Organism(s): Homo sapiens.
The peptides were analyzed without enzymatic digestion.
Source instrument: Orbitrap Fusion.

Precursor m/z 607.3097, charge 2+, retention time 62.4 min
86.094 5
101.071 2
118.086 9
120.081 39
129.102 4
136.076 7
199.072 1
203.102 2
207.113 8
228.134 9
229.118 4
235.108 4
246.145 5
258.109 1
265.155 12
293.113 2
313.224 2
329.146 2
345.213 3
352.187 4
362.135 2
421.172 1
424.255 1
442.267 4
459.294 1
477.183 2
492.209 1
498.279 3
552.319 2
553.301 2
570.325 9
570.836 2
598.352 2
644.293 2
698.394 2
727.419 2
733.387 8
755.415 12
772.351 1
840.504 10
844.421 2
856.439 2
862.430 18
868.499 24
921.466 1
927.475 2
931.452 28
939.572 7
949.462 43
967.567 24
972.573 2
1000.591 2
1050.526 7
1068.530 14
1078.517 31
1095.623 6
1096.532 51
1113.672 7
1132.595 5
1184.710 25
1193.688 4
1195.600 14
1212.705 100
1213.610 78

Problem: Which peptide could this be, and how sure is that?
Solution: {"KLAEQYESFV": "secure"}

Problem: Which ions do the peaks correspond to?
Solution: 118.086 y1 +V, 265.155 y2 +F, 352.187 y3 +S, 644.293 y5 +YE, 772.351 y6 +Q, 313.224 b3 +KLA, 442.267 b4 +E, 570.325 b5 +Q, 733.387 b6 +Y, 862.430 b7 +E, 949.462 b8 +S, 1096.532 b9 +F, 424.255 b4-H2O, 552.319 b5-H2O, 553.301 b5-NH3, 844.421 b7-H2O, 931.452 b8-H2O, 1078.517 b9-H2O, 921.466 a8, 1068.530 a9, 1213.610 p, 207.113 int(SF-CO), 235.108 int(SF), 258.109 int(EQ), 293.113 int(YE), 329.146 int(AEQ), 421.172 int(EQY), 492.209 int(AEQY), 86.094 imm L/I, 101.071 imm Q, 120.081 imm F, 136.076 imm Y

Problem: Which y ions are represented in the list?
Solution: y1, y2, y3, y5 and y6.

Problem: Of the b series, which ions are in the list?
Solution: b3, b4, b5, b6, b7, b8 and b9.

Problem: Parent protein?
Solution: Akirin-1 (AKIRIN1, Q9H9L7), residues 163 to 172.

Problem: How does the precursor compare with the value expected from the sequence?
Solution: From the calculated m/z, 607.3086, an error of +1.8 ppm follows.